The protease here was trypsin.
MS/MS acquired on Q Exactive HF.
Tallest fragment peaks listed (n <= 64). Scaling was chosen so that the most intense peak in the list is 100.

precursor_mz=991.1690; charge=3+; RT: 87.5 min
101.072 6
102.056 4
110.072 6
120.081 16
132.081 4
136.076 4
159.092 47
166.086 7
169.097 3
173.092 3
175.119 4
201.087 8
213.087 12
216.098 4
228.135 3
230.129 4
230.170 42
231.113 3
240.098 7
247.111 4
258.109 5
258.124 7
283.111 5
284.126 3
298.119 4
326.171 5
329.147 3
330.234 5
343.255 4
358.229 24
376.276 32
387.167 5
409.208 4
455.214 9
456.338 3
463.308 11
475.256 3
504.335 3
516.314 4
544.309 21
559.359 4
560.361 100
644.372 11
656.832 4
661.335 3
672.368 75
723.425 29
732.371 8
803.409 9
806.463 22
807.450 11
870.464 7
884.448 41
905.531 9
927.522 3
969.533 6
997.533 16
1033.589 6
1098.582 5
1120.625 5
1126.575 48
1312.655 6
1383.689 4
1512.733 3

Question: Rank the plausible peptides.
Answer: [TMT6plex]-QWQPDIEWAEQFSGAVM[Oxidation]YPSK[TMT6plex] (prob. 99%)

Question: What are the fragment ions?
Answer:
* 560.361 = y3
* 672.368 = b3
* 1126.575 = b7
* 159.092 = Imm-W
* 230.170 = cleaved tag
* 884.448 = b5
* 376.276 = y1
* 723.425 = y4
* 358.229 = b1
* 806.463 = y5-CH4SO
* 544.309 = b2
* 997.533 = b6
* 120.081 = Imm-F
* 213.087 = PD internal
* 463.308 = y2
* 644.372 = a3
* 455.214 = PDIE internal
* 905.531 = y6-CH4SO
* 201.087 = AE internal
* 240.098 = EQ-H2O internal
* 258.124 = WA internal
* 870.464 = y5
* 1033.589 = y8-CH4SO
* 969.533 = y6
* 101.072 = Imm-Q
* 1312.655 = b8
* 258.109 = EQ internal
* 387.167 = EWA internal
* 1120.625 = y9-CH4SO
* 1098.582 = a7
* 326.171 = PDI internal
* 330.234 = a1
* 247.111 = VM[Oxidation] internal
* 230.129 = WA-CO internal
* 516.314 = a2
* 1383.689 = b9
* 136.076 = Imm-Y
* 216.098 = SGA internal
* 102.056 = Imm-E
* 1512.733 = b10
* 329.147 = AEQ internal
* 228.135 = GAV internal
* 173.092 = AE-CO internal

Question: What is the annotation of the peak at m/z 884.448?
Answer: m/z 884.448 is due to b5, that is, the first 5 residues (QWQPD), charge 1+.

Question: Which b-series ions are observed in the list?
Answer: b1, b2, b3, b5, b6, b7, b8, b9 and b10.

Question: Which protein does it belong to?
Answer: NADH dehydrogenase [ubiquinone] iron-sulfur protein 2, mitochondrial (Ndufs2, Q91WD5), residues 36 to 56.